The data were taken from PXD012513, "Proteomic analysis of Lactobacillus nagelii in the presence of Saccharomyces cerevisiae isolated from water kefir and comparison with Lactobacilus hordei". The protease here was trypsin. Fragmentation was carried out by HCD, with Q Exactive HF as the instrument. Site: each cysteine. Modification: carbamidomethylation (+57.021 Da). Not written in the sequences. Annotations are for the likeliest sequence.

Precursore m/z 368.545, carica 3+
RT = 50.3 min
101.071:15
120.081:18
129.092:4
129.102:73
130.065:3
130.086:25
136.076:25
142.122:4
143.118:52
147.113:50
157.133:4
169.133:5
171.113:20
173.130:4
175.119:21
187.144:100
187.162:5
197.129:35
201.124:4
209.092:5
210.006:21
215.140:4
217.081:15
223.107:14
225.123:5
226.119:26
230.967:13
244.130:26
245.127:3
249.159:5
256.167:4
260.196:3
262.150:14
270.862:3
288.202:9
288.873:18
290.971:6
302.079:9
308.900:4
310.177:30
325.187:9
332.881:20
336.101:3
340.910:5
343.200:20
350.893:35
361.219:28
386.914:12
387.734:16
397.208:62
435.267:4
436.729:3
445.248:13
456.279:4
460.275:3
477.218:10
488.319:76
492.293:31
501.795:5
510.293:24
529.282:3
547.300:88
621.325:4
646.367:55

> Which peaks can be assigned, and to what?
175.119 y1 +R, 262.150 y2 +S, 361.219 y3 +V, 547.300 y4 +W, 646.367 y5 +V, 387.734 y6++ +K, 445.248 y7++ +D, 501.795 y8++ +I, 215.140 b2 +TI, 245.127 y2-NH3, 197.129 b2-H2O, 187.144 a2, 343.200 internal DKV, 456.279 internal IDKV

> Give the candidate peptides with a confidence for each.
TIDKVWVSR
Confidence: 99%
Close rivals: -

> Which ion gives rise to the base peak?
Assignment for m/z 187.144: a2, i.e. the first 2 residues (TI), charge 1+, minus CO.